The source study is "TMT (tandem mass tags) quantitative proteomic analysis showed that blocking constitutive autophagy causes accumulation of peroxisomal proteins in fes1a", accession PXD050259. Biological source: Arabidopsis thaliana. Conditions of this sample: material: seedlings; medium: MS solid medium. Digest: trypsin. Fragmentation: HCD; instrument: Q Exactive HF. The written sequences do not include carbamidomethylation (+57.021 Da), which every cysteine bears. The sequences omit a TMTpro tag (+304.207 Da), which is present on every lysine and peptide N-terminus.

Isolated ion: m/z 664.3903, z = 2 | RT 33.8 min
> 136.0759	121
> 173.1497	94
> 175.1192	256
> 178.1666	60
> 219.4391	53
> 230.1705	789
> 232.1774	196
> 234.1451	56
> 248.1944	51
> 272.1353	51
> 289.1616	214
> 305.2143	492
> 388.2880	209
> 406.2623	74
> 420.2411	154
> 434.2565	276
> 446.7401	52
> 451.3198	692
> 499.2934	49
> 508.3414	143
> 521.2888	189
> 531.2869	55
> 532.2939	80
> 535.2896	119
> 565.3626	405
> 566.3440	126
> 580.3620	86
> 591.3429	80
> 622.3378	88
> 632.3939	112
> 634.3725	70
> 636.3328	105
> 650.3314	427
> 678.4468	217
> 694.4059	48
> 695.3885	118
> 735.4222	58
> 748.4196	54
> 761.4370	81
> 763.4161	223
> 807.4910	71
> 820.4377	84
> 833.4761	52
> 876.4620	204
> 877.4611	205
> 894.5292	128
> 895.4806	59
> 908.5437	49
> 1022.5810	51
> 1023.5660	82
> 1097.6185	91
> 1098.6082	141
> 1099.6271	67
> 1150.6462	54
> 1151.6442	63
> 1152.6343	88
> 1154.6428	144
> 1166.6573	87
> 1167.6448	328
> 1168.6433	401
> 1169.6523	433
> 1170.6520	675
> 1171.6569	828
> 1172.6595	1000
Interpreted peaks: [(451.3198, "y1 +K"), (508.3414, "y2 +G"), (565.3626, "y3 +G"), (678.4468, "y4 +L"), (807.4910, "y5 +E"), (894.5292, "y6 +S"), (434.2565, "b1 +E"), (521.2888, "b2 +S"), (650.3314, "b3 +E"), (763.4161, "b4 +L"), (820.4377, "b5 +G"), (877.4611, "b6 +G"), (406.2623, "a1"), (622.3378, "a3"), (735.4222, "a4"), (305.2143, "tag ion")]
Top candidate: ESELGGK
ID confidence: 60%
Runners-up: ESEIGGK [35%]
Mass alone cannot separate the I and L versions.
Neutral mass: 1326.766 Da